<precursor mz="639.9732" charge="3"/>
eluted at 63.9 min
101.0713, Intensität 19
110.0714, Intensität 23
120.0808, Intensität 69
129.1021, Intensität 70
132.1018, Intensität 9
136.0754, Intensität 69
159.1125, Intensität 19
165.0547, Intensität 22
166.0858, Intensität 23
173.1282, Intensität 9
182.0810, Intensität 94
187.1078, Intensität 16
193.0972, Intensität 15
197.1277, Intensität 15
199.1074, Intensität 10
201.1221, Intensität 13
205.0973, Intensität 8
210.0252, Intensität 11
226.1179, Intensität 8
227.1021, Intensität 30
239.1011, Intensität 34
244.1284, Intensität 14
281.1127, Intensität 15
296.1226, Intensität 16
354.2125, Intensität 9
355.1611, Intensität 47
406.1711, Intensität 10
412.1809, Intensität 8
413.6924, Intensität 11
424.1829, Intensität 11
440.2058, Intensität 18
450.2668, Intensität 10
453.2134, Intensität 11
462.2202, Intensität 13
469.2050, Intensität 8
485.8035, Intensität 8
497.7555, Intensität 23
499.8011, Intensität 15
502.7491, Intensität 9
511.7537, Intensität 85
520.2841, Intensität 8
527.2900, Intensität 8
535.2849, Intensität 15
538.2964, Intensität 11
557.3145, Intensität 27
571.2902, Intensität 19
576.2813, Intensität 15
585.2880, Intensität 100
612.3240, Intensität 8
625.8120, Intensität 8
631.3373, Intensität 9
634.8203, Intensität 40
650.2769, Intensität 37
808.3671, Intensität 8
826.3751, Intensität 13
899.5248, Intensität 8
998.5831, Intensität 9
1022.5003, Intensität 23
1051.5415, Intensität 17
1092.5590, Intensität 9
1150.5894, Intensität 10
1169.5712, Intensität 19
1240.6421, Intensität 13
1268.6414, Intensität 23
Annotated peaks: b11++ at 585.2880; y1 at 182.0810; b10++ at 511.7537; immonium Y at 136.0754; immonium F at 120.0808; internal PEQ at 355.1611; b12++ at 634.8203; y6 at 650.2769; y2 at 239.1011; internal PE at 227.1021; b12 at 1268.6414; b10 at 1022.5003; immonium H at 110.0714; b11 at 1169.5712; immonium Q at 101.0713; y3 at 296.1226; internal PV at 197.1277; b11-H2O++ at 576.2813; a12 at 1240.6421; b9++ at 462.2202; b8 at 826.3751; b9-H2O++ at 453.2134; y4 at 424.1829; b8++ at 413.6924; internal TP at 199.1074; y4-H2O at 406.1711; b10-H2O++ at 502.7491; b8-H2O at 808.3671; internal PEQG at 412.1809; internal PEQGG at 469.2050; b12-H2O++ at 625.8120
Proposed sequence: HTDRSAGTPVFVPEQGGY - confident, 99%
Molecular formula: C84H124N24O28 | Backbone bonds with an ion: 9 of 17 | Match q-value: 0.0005 | Protein: TNF receptor-associated factor 3 (TRAF3, Q13114) | Location: 22-39 | Organism: Homo sapiens

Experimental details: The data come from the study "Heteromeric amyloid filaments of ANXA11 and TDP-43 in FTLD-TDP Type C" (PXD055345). The biological material was derived from Homo sapiens. Sarkosyl-insoluble filaments were extracted from cortex of individuals with FTLD-TDP Type C and analysed by chymotryptic peptide mass spectrometry. The aim was to identify the proteins that make up the filaments, including ANXA11 together with TDP-43. Runs are STAGE-tip peptide fractions from two individuals. Recorded for this sample: material: prefrontal cortex, sarkosyl-insoluble filament extract; clinical group: FTLD-TDP type C; extract: sarkosyl-insoluble, chymotrypsin digest; fraction: 2. Enzymatic digestion was performed using chymotrypsin. Spectra from Q Exactive Plus, fragmentation method HCD.